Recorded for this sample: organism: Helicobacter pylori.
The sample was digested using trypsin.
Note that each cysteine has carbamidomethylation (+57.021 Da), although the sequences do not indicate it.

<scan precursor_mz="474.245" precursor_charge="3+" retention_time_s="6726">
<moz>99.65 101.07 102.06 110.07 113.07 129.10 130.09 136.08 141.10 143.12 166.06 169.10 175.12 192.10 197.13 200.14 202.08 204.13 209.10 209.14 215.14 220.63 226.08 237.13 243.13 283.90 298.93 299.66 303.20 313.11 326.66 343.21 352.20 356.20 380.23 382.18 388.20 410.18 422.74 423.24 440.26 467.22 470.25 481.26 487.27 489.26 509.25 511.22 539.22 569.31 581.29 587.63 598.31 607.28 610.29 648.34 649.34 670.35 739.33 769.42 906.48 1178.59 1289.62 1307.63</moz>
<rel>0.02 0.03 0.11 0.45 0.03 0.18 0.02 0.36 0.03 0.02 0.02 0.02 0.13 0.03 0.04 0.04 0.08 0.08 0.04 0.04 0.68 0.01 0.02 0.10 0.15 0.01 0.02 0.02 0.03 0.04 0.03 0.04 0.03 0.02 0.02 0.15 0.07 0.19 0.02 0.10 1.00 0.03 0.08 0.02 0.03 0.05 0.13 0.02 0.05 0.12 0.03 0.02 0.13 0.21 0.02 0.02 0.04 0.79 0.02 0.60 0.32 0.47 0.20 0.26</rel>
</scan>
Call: LESNAHVTEPPAR
Assignment confidence: 99%
Modified residues: none; Molecular formula: C60H97N19O21; Matched intensity: 74%; Bond coverage: 10 of 12
Marked peaks:
m/z 440.26: y4
m/z 670.35: y6
m/z 215.14: a2
m/z 769.42: y7
m/z 1178.59: y11
m/z 110.07: immonium H
m/z 906.48: y8
m/z 1307.63: y12
m/z 1289.62: y12-H2O
m/z 410.18: int(SNAH)
m/z 243.13: b2
m/z 175.12: y1
m/z 569.31: y5
m/z 102.06: immonium E
m/z 423.24: y4-NH3
m/z 237.13: int(HV)
m/z 202.08: int(SN)
m/z 489.26: y9²⁺
m/z 343.21: y3
m/z 209.10: int(AH)
m/z 209.14: int(HV-CO)
m/z 467.22: int(HVTE)
m/z 581.29: y11-NH3²⁺
m/z 326.66: b6²⁺
m/z 141.10: int(PA-CO)
m/z 169.10: int(PA)
m/z 220.63: y4²⁺